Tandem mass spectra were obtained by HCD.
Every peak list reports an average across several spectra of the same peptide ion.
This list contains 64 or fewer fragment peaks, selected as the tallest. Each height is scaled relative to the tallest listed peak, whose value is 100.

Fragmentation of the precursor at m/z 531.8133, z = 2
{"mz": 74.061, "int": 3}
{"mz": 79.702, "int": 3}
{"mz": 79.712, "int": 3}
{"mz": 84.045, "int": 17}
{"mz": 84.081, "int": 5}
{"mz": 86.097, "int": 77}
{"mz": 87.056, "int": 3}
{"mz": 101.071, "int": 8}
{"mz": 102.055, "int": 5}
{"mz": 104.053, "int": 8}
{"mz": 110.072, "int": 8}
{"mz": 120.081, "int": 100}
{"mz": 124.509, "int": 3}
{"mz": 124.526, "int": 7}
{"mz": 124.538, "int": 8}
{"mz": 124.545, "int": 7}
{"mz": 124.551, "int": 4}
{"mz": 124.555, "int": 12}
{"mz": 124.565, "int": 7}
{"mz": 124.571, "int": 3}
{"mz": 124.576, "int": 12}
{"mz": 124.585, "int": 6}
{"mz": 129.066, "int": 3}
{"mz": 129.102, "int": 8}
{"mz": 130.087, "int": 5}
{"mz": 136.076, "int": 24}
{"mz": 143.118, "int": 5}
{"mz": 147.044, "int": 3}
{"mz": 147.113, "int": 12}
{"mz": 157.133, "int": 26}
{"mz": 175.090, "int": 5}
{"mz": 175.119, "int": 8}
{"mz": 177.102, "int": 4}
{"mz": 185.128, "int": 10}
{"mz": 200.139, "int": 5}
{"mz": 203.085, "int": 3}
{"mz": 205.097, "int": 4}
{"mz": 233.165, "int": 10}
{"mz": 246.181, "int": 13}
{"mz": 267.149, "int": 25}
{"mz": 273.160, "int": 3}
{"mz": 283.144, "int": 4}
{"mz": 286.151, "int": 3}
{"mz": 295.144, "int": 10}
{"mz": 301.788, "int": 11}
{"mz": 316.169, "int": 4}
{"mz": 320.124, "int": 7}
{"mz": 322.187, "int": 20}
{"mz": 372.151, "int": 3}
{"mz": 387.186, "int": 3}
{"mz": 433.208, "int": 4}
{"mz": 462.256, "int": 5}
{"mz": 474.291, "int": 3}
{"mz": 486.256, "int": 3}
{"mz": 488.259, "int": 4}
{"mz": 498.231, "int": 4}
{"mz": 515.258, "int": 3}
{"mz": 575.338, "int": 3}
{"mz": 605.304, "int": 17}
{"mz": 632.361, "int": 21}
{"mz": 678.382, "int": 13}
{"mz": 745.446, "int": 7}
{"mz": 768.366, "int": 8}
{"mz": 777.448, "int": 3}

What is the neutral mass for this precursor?
1061.612 Da, calculated as (m/z − 1.00728) × 2.

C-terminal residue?
Lysine (K).

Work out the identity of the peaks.
147.113 [y1+ +K], 246.181 [y2+ +V], 462.256 [y4+ +TD], 575.338 [y5+ +I], 632.361 [y6+ +G], 745.446 [y7+ +I], 129.102 [y1-H2O+], 130.087 [y1-NH3+], 143.118 [a2+], 387.186 [internal GITD], 74.061 [T immonium], 84.081 [K-NH3 immonium], 86.097 [L/I immonium], 120.081 [F immonium]

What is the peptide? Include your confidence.
1. LGFIGITDVK	almost certain, 99%

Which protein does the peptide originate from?
FMN-dependent NADH:quinone oxidoreductase (azoR, P41407), residues 161 to 170.

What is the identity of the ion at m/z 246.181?
The m/z 246.181 peak is y2+, meaning the last 2 residues (VK), charge 1+.

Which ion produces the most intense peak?
m/z 120.081 is due to F immonium, that is, the immonium ion of phenylalanine.

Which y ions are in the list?
y1, y2, y4, y5, y6 and y7.